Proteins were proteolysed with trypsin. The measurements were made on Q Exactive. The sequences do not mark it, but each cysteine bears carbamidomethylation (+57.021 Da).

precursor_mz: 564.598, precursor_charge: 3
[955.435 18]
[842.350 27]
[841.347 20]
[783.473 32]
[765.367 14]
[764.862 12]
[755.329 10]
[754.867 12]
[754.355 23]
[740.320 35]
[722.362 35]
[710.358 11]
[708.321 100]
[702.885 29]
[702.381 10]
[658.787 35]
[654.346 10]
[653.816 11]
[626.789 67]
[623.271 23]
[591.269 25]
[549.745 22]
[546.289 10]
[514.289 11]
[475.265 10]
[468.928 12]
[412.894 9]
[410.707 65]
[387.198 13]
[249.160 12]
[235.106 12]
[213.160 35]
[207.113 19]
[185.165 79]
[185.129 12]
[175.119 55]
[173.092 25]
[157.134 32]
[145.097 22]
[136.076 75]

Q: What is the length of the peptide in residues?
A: Residues: 14.

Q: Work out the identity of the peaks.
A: 136.076 [immonium Y] | 175.119 [y1] | 185.165 [a2] | 207.113 [internal-YA-CO] | 213.160 [b2] | 235.106 [internal-YA] | 387.198 [y3] | 410.707 [y7++] | 591.269 [y10-CH4SO++] | 623.271 [y10++] | 626.789 [y11-CH4SO++] | 658.787 [y11++] | 708.321 [y12-CH4SO++] | 740.320 [y12++]

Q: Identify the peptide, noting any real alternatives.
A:
* VLYAM[Oxidation]YDGGYRPDR (almost certain)

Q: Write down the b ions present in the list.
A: b2.

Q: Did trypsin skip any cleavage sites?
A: No.